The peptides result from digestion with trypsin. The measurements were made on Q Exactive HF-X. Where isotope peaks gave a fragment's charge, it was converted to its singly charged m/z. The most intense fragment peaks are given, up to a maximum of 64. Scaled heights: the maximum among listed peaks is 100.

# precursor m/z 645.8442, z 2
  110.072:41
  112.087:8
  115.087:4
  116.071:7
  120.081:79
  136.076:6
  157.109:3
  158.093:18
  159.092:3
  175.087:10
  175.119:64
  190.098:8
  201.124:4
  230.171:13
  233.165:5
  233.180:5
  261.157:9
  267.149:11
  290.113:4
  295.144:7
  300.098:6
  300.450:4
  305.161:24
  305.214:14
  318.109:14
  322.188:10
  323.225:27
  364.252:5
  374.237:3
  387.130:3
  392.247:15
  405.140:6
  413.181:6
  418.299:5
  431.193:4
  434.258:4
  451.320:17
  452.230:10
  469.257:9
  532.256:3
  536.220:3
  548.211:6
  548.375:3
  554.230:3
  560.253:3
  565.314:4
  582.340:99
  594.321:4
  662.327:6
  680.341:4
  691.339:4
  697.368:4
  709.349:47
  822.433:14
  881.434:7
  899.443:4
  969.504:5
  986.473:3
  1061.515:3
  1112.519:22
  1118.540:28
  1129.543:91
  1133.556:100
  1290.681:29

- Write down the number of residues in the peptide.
  Number of residues: 7.

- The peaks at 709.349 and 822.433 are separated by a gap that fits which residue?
  The match is leucine or isoleucine (L/I): gap 113.084, residue mass 113.084.

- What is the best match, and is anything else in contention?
  #1 (tmtpro)-SW(ox)DIFFR, fairly confident, 90%

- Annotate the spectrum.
  582.340: y4 | 120.081: imm F | 175.119: y1 | 709.349: b3 | 1290.681: prec | 305.161: y2-NH3 | 158.093: y1-NH3 | 392.247: b1 | 822.433: b4 | 305.214: tag ion | 318.109: int(W(ox)D) | 267.149: int(FF-CO) | 322.188: y2 | 452.230: y3-NH3 | 469.257: y3 | 112.087: imm R-NH3 | 881.434: y6-H2O | 295.144: int(FF) | 364.252: a1 | 969.504: b5 | 290.113: int(W(ox)D-CO) | 697.368: y5 | 899.443: y6 | 431.193: int(W(ox)DI) | 680.341: y5-NH3 | 594.321: b2 | 691.339: b3-H2O | 565.314: y4-NH3 | 159.092: imm W | 157.109: y1-H2O

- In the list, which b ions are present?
  b1, b2, b3, b4 and b5.

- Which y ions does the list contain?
  y1, y2, y3, y4, y5 and y6.

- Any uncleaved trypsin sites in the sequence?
  No missed sites.

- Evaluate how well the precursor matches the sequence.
  Error +0.7 ppm vs. calculated m/z 645.8437.